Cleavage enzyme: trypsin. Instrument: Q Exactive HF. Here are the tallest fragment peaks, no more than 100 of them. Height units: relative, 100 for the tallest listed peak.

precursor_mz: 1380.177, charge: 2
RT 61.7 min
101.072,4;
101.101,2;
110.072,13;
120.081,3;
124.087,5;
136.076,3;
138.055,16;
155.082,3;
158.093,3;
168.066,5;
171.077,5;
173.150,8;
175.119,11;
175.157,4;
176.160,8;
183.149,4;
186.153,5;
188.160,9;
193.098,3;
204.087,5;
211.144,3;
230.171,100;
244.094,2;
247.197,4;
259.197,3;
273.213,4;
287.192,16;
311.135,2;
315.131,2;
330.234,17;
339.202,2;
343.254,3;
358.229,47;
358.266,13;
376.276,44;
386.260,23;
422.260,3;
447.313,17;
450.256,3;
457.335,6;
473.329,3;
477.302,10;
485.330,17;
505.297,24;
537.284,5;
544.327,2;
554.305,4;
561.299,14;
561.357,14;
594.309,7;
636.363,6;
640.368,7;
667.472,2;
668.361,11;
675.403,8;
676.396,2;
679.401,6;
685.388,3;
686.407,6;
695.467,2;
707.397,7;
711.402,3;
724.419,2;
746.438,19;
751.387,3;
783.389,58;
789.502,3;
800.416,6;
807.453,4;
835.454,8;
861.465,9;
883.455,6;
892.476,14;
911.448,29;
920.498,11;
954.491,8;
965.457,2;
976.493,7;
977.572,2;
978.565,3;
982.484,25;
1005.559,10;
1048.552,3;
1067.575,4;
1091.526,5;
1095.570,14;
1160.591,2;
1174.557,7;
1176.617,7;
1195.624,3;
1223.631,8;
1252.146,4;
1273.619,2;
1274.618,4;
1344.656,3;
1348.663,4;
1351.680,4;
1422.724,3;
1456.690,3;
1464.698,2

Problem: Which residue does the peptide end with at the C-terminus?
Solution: K, lysine.

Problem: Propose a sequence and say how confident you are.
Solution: (+229.16)-QFYDQALQQAVM(+15.99)DDDANNAK(+229.16) (almost certain)

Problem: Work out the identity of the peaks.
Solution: {"y1": 376.276, "y2": 447.313, "y3": 561.357, "y4": 675.403, "y5": 746.438, "y6": 861.465, "y7": 976.493, "y8": 1091.526, "b1": 358.229, "b2": 505.297, "b3": 668.361, "b4": 783.389, "b5": 911.448, "b6": 982.484, "b7": 1095.570, "b8": 1223.631, "b9": 1351.680, "b10": 1422.724, "y1-H2O": 358.266, "y3-NH3": 544.327, "y9-CH4SO": 1174.557, "y10-CH4SO": 1273.619, "y11-CH4SO": 1344.656, "b6-NH3": 965.457, "a1": 330.234, "a2": 477.302, "a3": 640.368, "a5": 883.455, "a6": 954.491, "a7": 1067.575, "int(DQ)": 244.094, "int(DQA)": 315.131, "immonium Q": 101.072, "immonium F": 120.081, "immonium Y": 136.076, "intact tag": 230.171}

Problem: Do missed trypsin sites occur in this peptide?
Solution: No, none.

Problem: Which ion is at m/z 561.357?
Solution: The peak at m/z 561.357 comes from y3, that is, the last 3 residues (NAK), charge 1+.

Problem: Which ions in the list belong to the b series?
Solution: b1, b2, b3, b4, b5, b6, b7, b8, b9 and b10.